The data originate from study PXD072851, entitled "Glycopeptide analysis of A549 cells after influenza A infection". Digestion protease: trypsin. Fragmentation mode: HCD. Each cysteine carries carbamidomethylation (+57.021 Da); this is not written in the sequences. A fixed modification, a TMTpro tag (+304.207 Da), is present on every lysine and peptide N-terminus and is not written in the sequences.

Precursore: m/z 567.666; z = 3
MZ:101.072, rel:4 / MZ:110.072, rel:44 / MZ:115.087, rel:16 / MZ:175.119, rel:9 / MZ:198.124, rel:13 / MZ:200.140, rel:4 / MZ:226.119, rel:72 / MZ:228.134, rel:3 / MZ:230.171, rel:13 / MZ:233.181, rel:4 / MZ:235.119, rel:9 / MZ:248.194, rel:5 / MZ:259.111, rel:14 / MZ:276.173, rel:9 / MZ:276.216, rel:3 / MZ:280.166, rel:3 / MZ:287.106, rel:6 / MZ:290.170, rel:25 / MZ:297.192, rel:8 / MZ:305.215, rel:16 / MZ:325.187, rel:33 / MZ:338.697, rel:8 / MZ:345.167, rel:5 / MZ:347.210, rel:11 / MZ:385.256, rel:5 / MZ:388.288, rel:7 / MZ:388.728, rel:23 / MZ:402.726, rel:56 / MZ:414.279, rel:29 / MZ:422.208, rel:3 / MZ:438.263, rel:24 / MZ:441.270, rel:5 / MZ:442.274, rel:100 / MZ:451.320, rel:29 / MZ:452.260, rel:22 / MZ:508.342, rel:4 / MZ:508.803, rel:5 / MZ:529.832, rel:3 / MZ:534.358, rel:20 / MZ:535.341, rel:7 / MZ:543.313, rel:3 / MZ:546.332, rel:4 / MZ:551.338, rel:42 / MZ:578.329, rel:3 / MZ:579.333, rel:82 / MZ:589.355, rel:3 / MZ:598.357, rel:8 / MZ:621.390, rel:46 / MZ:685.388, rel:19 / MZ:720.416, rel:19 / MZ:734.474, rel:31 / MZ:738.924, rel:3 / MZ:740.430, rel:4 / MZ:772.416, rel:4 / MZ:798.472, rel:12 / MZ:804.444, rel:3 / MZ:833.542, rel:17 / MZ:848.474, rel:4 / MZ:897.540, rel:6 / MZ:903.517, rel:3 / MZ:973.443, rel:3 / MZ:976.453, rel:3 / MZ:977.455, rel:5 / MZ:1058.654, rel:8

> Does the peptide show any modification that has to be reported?
Yes. Modification(s): oxidation on M8.

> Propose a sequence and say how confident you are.
HHPQVLSM[Oxidation]K [99%]

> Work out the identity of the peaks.
- 442.274: b1
- 579.333: b2
- 226.119: int. PQ
- 402.726: b4(2+)
- 621.390: y3-64
- 110.072: H immonium
- 551.338: a2
- 325.187: int. PQV
- 734.474: y4-64
- 451.320: y1
- 414.279: a1
- 290.170: b2(2+)
- 452.260: b5(2+)
- 534.358: y2-64
- 685.388: y3
- 833.542: y5-64
- 305.215: whole tag
- 198.124: int. PQ-28
- 798.472: y4
- 235.119: int. HP
- 598.357: y2
- 338.697: b3(2+)
- 1058.654: y7-64
- 897.540: y5
- 508.803: b6(2+)
- 101.072: Q immonium
- 200.140: int. QV-28
- 546.332: p-64(3+)
- 903.517: b5
- 543.313: b7-18(2+)
- 804.444: b4
- 228.134: int. QV

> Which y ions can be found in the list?
y1, y2, y3, y4 and y5.

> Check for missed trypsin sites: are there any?
Count: 0.

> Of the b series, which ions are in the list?
b1, b2, b3, b4, b5 and b6.

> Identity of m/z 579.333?
You are looking at b2 at m/z 579.333, which corresponds to the first 2 residues (HH), charge 1+.